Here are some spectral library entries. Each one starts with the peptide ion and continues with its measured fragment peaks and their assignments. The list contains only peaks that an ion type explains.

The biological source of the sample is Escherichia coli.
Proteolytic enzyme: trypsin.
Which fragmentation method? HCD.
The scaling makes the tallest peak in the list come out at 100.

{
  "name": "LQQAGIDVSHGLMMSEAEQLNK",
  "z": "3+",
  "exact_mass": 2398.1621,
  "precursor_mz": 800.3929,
  "mass": [225.124,242.150,261.156,370.210,374.240,794.394,837.403,894.923,918.462,979.971,1015.483,1015.990,1049.489,1071.010,1079.528,1080.029,1180.535,1350.645],
  "rel": [37,100,42,18,20,21,20,23,28,30,31,42,19,47,17,26,23,26],
  "assignment": ["b2-NH3","b2","y2","b3","y3","p-H2O(3+)","y15(2+)","y16(2+)","y8","y18(2+)","y19(2+)","y19(2+)+i","y9","y20-NH3(2+)","y20(2+)","y20(2+)+i","y10","y12"]
}
Certainty: near certain, 99%

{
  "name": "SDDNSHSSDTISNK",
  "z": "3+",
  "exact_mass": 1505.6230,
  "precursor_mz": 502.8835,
  "mass": [175.071,185.055,203.066,244.129,261.155,348.188,461.268,529.247,538.254,562.319,595.275,643.788,644.286,652.789,677.344,701.296,701.795,710.303,743.253,764.382,851.414,988.469],
  "rel": [82,18,88,20,40,73,24,17,22,31,17,25,37,100,18,20,27,83,19,31,74,16],
  "assignment": ["a2","b2-H2O","b2","y2-NH3","y2","y3","y4","y10-H2O(2+)","y10(2+)","y5","y11(2+)","y12-H2O(2+)","y12-H2O(2+)+i","y12(2+)","y6","y13-H2O(2+)","y13-NH3(2+)","y13(2+)","b7","y7","y8","y9"]
}
Certainty: near certain, 99%

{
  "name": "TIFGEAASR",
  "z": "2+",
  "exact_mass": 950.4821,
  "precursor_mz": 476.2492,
  "mass": [158.093,175.119,187.144,197.128,215.139,333.195,404.225,533.272,572.274,590.289,720.328,737.359],
  "rel": [7,21,100,5,21,5,13,9,3,37,7,98],
  "assignment": ["y1-NH3","y1","a2","b2-H2O","b2","y3","y4","y5","y6-H2O","y6","y7-NH3","y7"]
}
Certainty: near certain, 99%

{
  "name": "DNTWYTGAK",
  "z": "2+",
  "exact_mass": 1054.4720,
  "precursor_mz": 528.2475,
  "mass": [159.076,159.092,200.140,202.082,212.067,213.050,218.151,230.077,260.141,265.120,270.122,275.172,288.135,313.115,331.124,354.672,376.220,461.727,462.218,539.283,725.363,826.409],
  "rel": [9,28,5,13,13,12,9,37,11,5,5,29,6,9,11,6,40,6,8,100,56,38],
  "assignment": ["internal-TG","W immonium","y2-H2O","a2","b2-H2O","b2-NH3","y2","b2","internal-TW-CO","internal-YT","internal-TW-H2O","y3","internal-TW","b3-H2O","b3","y6-NH3(2+)","y4","y8-H2O(2+)","y8-NH3(2+)","y5","y6","y7"]
}
Certainty: very likely, 90%

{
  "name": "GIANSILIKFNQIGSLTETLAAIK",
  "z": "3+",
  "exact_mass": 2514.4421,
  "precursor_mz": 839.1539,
  "mass": [171.113,242.149,260.196,402.271,616.399,652.361,664.380,745.449,846.495,867.491,959.564,1046.599,1103.632,1605.885],
  "rel": [35,13,17,18,12,12,37,22,52,17,17,19,100,12],
  "assignment": ["b2","b3","y2","y4","y6","b7-NH3","y13-NH3(2+)","y7","y8","y16(2+)","y9","y10","y11","y15"]
}
Certainty: near certain, 99%